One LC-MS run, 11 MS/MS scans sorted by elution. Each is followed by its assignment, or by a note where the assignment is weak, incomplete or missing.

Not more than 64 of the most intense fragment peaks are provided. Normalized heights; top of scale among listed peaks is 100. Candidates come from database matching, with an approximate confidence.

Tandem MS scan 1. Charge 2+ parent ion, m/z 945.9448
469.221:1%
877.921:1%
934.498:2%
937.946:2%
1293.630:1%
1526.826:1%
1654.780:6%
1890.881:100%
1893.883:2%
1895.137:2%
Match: HVEMTSLC[Carbamidomethyl]AHWQVHR (0.60)
Explained peaks: y10 1293.630, y13 1654.780, parent 1890.881

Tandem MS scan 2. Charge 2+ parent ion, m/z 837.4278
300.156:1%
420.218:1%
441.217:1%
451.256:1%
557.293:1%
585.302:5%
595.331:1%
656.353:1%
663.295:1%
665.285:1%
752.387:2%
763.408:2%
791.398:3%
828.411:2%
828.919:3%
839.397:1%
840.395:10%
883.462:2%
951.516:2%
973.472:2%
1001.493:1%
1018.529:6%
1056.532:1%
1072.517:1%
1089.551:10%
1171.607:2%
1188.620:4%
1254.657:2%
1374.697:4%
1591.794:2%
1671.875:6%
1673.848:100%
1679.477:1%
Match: GLEWVANIKQDGSEK (0.99)
Intensity explained: 82%
Cleavages seen: 8 of 14
Order not fixed by the main ion series: G1-L2, N7-I8, Q10-D11, G12-K15
Explained peaks: y6 663.295, y7 791.398, y9 1018.529, y10 1089.551, y11 1188.620, y12 1374.697, y13^2 752.387, b3 300.156, b5 585.302, b6 656.353, b8 883.462, b11 1254.657, y9-17 1001.493, y10-17 1072.517, y11-17 1171.607, parent-18^2 828.411, parent-17^2 828.919, parent 1673.848

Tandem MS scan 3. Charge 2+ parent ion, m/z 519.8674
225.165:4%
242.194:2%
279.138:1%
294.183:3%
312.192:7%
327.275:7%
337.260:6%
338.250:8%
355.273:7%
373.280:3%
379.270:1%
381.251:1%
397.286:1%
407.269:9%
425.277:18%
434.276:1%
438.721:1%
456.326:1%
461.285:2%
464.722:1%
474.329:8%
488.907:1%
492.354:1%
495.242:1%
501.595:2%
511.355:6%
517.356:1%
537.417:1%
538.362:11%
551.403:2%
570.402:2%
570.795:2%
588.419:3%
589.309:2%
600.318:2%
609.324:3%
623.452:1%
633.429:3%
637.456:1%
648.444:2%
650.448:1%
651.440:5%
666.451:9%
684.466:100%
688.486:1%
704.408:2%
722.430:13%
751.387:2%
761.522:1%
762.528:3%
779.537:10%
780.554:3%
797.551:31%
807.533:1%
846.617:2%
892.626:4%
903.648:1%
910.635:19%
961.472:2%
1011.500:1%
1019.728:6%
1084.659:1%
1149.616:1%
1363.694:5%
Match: KLIPITIIK (0.99)
Intensity explained: 71%
Cleavages seen: 7 of 8
Order not fixed by the main ion series: P4-I5
Explained peaks: y3 373.280, y4 474.329, y6 684.466, y7 797.551, y8 910.635, b3 355.273, b6 666.451, b7 779.537, b8 892.626, y4-18 456.326, b3-18 337.260, b3-17 338.250, b6-18 648.444, b7-18 761.522, a3 327.275, parent-17^2 511.355, PIT-18 internal 294.183, PIT internal 312.192, IPIT internal 425.277, PITII internal 538.362

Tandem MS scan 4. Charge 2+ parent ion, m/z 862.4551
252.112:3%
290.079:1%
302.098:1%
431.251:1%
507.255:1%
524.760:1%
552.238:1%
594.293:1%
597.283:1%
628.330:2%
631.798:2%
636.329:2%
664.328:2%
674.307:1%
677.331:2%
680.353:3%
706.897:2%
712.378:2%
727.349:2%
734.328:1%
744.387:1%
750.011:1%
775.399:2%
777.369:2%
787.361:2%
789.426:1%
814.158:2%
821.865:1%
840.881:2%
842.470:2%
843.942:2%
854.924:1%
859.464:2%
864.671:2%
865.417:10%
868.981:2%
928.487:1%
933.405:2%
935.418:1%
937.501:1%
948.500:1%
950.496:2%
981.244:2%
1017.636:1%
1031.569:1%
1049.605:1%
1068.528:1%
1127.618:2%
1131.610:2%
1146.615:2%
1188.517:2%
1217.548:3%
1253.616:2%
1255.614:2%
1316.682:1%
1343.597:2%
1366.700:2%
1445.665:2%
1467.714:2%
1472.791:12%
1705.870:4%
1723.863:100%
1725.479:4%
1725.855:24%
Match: HNPTGAVLFMGQINKP (0.90)
Intensity explained: 10%
Cleavages seen: 7 of 15
Order not fixed by the main ion series: H1-N2, P3-A6, L8-F9, G11-Q12, N14-P16
Explained peaks: y10 1146.615, y14 1472.791, b2 252.112, b7 677.331, b9 937.501, b10 1068.528, b12 1253.616, b13 1366.700

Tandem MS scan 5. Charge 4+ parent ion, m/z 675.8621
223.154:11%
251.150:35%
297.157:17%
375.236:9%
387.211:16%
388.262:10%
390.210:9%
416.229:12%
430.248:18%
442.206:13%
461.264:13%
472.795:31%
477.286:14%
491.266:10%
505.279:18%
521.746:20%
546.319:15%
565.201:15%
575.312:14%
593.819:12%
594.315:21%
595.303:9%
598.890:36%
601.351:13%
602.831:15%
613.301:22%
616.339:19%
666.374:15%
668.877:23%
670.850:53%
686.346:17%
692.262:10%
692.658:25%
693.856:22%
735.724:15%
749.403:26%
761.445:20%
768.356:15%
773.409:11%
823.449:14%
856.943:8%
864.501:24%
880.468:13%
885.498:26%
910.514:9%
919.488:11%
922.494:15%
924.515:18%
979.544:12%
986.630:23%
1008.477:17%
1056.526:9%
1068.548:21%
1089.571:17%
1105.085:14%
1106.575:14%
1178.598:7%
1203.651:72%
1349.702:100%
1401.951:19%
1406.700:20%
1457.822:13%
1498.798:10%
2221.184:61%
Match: LHIDHNKIEFIHPQAFNGLTSLR (0.90)
Intensity explained: 22%
Cleavages seen: 6 of 22
Order not fixed by the main ion series: L1-H2, I3-I11, Q14-G18, L19-T20, S21-R23
Explained peaks: y3 375.236, y10 1106.575, y11 1203.651, y12^2 670.850, b2 251.150, b12^2 749.403, b18^2 1056.526, y10-17 1089.571, y11-17^2 593.819, y15-17^2 856.943, a2 223.154, PQA internal 297.157

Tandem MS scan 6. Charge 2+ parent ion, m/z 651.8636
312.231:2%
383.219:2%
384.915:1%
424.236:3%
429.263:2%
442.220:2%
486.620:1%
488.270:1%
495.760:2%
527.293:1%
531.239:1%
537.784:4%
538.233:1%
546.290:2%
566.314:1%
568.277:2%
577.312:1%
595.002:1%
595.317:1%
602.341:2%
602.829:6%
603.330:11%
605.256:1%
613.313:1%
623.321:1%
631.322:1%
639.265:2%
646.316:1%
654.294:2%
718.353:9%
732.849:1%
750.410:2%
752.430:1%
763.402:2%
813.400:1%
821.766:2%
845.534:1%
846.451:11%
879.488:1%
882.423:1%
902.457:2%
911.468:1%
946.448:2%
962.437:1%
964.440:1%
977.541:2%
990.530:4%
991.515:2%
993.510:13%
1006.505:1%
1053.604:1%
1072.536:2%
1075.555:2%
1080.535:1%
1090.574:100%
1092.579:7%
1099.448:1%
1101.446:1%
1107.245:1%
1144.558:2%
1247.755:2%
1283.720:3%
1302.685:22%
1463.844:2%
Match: VLPFKDWIER (0.99)
Intensity explained: 53%
Cleavages seen: 6 of 9
Order not fixed by the main ion series: W7-R10
Explained peaks: y4 603.330, y5 718.353, y6 846.451, y7 993.510, y8 1090.574, y9^2 602.341

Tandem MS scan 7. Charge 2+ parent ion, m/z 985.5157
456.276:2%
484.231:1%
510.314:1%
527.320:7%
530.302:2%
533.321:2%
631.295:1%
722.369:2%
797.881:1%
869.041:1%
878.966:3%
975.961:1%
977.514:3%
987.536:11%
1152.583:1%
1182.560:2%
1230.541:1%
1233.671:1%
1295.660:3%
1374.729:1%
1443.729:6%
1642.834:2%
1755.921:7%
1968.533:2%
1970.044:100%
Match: VDIKAPDVEGQGLDWSLK (0.90)
Intensity explained: 16%
Cleavages seen: 5 of 17
Order not fixed by the main ion series: V1-D2, P6-Q11, G12-K18
Explained peaks: y13 1443.729, y13^2 722.369, y15 1642.834, y16 1755.921, b4 456.276, b5 527.320, b11 1152.583

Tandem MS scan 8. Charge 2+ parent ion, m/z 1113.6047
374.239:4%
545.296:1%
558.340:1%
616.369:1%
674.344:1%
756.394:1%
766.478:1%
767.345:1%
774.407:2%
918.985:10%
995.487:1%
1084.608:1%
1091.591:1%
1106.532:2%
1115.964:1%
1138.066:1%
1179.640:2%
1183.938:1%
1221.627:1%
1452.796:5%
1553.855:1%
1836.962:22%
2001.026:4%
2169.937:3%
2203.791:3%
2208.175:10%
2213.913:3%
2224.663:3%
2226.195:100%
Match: LLYPADTPVGNDQLLEILNK (0.90)
Intensity explained: 77%
Cleavages seen: 5 of 19
Order not fixed by the main ion series: L1-Y3, P4-D6, P8-L15, E16-I17, L18-K20
Explained peaks: y3 374.239, y5 616.369, y13 1452.796, y14 1553.855, y17 1836.962, y17^2 918.985, b7 774.407, b7-18 756.394, parent 2226.195

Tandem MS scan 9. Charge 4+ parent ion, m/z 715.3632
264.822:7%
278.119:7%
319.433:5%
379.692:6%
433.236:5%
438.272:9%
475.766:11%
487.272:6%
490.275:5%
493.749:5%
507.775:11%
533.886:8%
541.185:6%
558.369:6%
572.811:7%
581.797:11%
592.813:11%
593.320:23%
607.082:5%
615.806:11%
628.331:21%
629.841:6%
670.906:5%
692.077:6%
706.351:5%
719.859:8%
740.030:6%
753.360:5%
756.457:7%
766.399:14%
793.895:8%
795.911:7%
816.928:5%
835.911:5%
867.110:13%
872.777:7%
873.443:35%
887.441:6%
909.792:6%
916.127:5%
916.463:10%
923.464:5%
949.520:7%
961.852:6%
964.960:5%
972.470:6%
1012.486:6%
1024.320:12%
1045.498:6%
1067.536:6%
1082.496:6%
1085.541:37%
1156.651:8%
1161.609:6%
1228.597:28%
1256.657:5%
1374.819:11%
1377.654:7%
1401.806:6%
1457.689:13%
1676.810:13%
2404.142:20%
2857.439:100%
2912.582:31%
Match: LELVHHGPMAVAFEVYDDFLHYKK (0.90)
Intensity explained: 28%
Cleavages seen: 10 of 23
Order not fixed by the main ion series: L1-E2, L3-V4, H5-A10, F13-E14, Y16-D17, F19-H21, Y22-K24
Explained peaks: y3 438.272, y7^2 475.766, y9 1228.597, y14^2 887.441, y20 2404.142, y22^3 872.777, b10 1085.541, b11^2 592.813, b12^2 628.331, b14^2 766.399, b18^2 1012.486, y11-18^2 719.859, y12-17^2 793.895, b8-18^2 433.236, b10-18 1067.536

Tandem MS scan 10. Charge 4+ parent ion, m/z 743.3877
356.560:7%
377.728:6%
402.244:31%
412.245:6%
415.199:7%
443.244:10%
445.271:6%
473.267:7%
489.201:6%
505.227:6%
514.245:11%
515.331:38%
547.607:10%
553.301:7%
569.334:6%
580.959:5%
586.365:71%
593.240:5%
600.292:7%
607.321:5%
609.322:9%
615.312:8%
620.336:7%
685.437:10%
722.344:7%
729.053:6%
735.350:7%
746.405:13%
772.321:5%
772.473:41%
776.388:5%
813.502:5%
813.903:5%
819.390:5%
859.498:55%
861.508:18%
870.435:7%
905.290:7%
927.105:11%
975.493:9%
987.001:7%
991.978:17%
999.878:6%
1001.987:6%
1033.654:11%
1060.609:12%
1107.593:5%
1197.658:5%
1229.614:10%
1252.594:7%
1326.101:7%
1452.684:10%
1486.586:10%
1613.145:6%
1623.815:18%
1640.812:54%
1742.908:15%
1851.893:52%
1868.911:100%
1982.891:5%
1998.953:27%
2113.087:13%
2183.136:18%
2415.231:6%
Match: [Gln->pyro-Glu]-QSPEHNLTHPELSVAVEM[Oxidation]LSSVALINR (0.90)
Intensity explained: 38%
Cleavages seen: 8 of 26
Order not fixed by the main ion series: Q1-E17, I25-R27
Explained peaks: y3 402.244, y4 515.331, y5 586.365, y6 685.437, y7 772.473, y8 859.498, b17 1851.893, b18 1998.953, b23^3 819.390, y5-17 569.334, y7-18^2 377.728, b7-17 772.321, b9-18^2 505.227

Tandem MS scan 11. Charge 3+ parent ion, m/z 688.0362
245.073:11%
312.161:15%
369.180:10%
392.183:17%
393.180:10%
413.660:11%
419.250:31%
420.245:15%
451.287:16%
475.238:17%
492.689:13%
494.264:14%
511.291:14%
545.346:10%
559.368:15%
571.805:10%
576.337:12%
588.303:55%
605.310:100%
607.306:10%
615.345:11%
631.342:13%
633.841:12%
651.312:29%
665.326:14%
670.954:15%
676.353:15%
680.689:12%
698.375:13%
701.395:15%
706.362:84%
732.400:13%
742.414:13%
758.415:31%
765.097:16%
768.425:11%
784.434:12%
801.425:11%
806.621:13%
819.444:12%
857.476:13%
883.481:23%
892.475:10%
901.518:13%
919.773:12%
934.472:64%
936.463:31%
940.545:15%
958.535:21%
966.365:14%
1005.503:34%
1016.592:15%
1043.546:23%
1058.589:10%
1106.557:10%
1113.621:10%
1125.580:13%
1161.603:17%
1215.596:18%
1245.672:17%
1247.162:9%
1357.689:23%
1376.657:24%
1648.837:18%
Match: VTPVDYLLGVADLTGELMR (0.90)
Intensity explained: 37%
Cleavages seen: 8 of 18
Order not fixed by the main ion series: V1-L8, G15-E16, L17-R19
Explained peaks: y3 419.250, y5 605.310, y6 706.362, y7 819.444, y8 934.472, y9 1005.503, y11 1161.603, b8 901.518, b9 958.535, y7-18 801.425, y15-17 1648.837, b5-18 494.264, DYL internal 392.183, PVDYLL internal 701.395

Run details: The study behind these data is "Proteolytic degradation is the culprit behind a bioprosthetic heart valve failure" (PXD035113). The biological source of the sample is Homo sapiens. The digestion used trypsin. MS used: maXis.